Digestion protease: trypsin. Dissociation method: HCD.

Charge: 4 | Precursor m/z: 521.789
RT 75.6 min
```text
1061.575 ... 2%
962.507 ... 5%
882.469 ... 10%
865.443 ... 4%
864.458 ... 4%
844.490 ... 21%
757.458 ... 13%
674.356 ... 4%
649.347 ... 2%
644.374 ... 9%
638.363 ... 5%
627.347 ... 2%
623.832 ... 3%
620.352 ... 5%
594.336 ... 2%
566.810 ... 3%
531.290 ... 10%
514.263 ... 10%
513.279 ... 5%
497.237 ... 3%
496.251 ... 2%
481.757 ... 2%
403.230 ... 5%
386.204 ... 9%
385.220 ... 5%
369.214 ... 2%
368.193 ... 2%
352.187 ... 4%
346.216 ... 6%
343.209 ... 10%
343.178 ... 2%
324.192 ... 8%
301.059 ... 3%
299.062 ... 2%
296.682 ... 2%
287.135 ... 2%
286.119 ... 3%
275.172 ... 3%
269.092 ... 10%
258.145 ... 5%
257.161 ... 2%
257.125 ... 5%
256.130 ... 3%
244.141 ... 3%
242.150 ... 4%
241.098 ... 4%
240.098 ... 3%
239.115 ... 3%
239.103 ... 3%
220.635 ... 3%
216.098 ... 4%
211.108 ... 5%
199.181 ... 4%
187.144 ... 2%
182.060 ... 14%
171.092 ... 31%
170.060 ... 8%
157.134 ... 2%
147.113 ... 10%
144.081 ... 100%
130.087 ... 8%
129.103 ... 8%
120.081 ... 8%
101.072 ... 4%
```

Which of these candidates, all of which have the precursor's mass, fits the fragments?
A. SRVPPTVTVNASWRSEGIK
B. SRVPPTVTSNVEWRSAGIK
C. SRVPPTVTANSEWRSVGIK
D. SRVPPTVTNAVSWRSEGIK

SRVPPTVTNAVSWRSEGIK, choice D. Match counts for b and y ions: 10 for A, 8 for B, 10 for C and 12 for D.

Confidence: near certain
Fragment matches:
* 129.10 = y1-H2O
* 130.09 = y1-NH3
* 147.11 = y1
* 220.64 = b4++
* 244.14 = b2
* 258.15 = y5-H2O++
* 343.21 = b3
* 481.76 = y8++
* 531.29 = y9++
* 566.81 = y10++
* 620.35 = b6-H2O
* 623.83 = y11++
* 638.36 = b6
* 674.36 = y12++
* 962.51 = y8
* 1061.58 = y9